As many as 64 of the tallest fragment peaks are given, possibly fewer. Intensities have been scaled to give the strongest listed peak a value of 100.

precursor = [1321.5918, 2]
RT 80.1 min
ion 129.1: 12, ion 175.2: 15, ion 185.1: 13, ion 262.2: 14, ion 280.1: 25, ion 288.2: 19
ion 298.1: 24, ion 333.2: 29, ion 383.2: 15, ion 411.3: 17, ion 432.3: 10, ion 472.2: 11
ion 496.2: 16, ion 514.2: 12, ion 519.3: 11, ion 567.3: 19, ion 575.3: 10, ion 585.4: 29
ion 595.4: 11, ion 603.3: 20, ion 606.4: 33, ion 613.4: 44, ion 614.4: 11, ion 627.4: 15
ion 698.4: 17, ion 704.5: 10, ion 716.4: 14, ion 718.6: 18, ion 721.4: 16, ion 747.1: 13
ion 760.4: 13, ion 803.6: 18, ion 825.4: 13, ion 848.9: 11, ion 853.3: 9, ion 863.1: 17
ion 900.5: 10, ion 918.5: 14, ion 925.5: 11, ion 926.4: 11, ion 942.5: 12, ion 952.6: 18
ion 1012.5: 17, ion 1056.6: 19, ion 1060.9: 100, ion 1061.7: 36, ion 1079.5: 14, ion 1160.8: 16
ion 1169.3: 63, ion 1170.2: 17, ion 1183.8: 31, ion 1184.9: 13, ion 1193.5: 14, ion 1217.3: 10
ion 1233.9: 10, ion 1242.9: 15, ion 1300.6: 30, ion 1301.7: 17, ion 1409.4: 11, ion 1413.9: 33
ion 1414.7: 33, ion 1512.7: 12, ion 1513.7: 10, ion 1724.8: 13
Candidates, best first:
1. ASFPSILSDPDPDSSNSGFDSSVASR (prob. 99%)
Modified residues: none
Error: -3.4 ppm
Explained intensity: 39%
Bond coverage: 16 of 25
Source protein: CCR4-NOT transcription complex subunit 11 (Cnot11, Q9CWN7)
Location: 233-258
Organism: Mus musculus
Neutral mass: 2641.169 Da
Order not fixed by the main ion series: A1-S2, P4-I6, S8-D9, P10-D11, P12-D13, S14-N16, G18-F19
Assigned peaks: 175.2 y1 | 262.2 y2 | 288.2 b3-H2O | 333.2 y3 | 432.3 y4 | 472.2 b5-H2O | 519.3 y5 | 575.3 a6 | 585.4 b6-H2O | 603.3 b6 | 606.4 y6 | 698.4 b7-H2O | 716.4 b7 | 721.4 y7 | 863.1 y17++ | 900.5 b9-H2O | 918.5 b9 | 925.5 y9 | 1012.5 y10 | 1169.3 y23++ | 1242.9 y24++ | 1300.6 y13 | 1301.7 y13 13C | 1512.7 y15 | 1513.7 y15 13C | 1724.8 y17

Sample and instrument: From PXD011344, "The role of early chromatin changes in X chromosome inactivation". Origin (species): Mus musculus. Conditions of this sample: strain: TX1072 female embryonic stem cell line or derived clone; material: embryonic stem cell nuclear extract; extract: anti-FLAG immunoprecipitation, on-bead digest. Protease: trypsin. Spectra from Orbitrap Fusion, fragmentation method HCD. The fragment scans are low resolution (about ±0.5 m/z).